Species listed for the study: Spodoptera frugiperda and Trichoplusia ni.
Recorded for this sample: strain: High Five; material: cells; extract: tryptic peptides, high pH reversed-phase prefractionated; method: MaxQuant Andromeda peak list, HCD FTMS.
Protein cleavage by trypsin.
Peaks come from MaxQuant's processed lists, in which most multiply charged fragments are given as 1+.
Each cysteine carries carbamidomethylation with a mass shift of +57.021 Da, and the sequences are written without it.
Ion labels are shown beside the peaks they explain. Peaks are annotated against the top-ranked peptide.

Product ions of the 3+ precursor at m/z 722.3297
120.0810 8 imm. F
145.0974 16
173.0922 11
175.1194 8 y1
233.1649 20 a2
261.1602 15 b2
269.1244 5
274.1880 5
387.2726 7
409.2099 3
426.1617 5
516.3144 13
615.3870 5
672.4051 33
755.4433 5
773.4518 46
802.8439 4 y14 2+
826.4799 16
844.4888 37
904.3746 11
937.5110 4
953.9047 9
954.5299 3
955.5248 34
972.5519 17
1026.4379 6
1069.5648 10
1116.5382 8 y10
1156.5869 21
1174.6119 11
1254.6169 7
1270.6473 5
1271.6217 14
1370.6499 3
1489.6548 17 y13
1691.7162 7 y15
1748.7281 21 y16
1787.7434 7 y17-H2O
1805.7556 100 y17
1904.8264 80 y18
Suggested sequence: LFVGGSDEEDENRSESAAPR
Est. probability: 0.90
Formula: C88H137N27O37
Theoretical neutral mass: 2163.9669 Da
Explained intensity: 45%
Backbone bonds with an ion: 8 of 19
Precursor neutral mass: 2163.967 Da
Order not fixed by the main ion series: L1-F2, E8-D10, E11-P19